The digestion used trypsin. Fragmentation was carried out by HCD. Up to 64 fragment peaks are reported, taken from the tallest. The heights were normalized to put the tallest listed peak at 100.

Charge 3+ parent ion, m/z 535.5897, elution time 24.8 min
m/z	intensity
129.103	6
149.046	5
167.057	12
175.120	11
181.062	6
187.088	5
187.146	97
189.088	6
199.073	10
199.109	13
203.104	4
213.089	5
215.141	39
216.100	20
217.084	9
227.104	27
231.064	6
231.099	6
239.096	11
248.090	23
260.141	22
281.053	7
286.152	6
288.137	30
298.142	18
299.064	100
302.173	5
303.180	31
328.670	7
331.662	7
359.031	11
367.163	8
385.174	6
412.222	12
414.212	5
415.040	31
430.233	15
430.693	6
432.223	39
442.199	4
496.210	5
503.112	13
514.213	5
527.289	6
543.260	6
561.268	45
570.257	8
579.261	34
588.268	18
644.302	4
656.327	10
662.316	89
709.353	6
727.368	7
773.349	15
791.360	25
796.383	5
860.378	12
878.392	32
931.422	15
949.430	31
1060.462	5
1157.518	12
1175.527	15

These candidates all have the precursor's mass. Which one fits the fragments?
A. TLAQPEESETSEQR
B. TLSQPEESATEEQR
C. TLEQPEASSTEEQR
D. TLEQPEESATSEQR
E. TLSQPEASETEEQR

Choose E, TLSQPEASETEEQR. b and y ions that find a matching peak: 4 for A, 14 for B, 7 for C, 4 for D and 17 for E.

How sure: 99%
Fragment ions: 175.120 (y1), 187.146 (a2), 189.088 (int. SE-CO), 199.073 (int. SE-H2O), 199.109 (int. PE-CO), 203.104 (int. ET-CO), 213.089 (int. ET-H2O), 215.141 (b2), 216.100 (int. SQ), 217.084 (int. SE), 227.104 (int. PE), 231.099 (int. ET), 286.152 (y2-NH3), 298.142 (int. PEA), 302.173 (b3), 303.180 (y2), 331.662 (y5++), 385.174 (int. PEAS), 412.222 (b4-H2O), 414.212 (y3-H2O), 430.233 (b4), 430.693 (y7-H2O++), 432.223 (y3), 442.199 (int. SQPE), 527.289 (b5), 543.260 (y4-H2O), 561.268 (y4), 579.261 (y10-H2O++), 588.268 (y10++), 644.302 (y5-H2O), 656.327 (b6), 662.316 (y5), 709.353 (b7-H2O), 727.368 (b7), 773.349 (y6-H2O), 791.360 (y6), 796.383 (b8-H2O), 860.378 (y7-H2O), 878.392 (y7), 931.422 (y8-H2O), 949.430 (y8), 1060.462 (y9-H2O), 1157.518 (y10-H2O), 1175.527 (y10)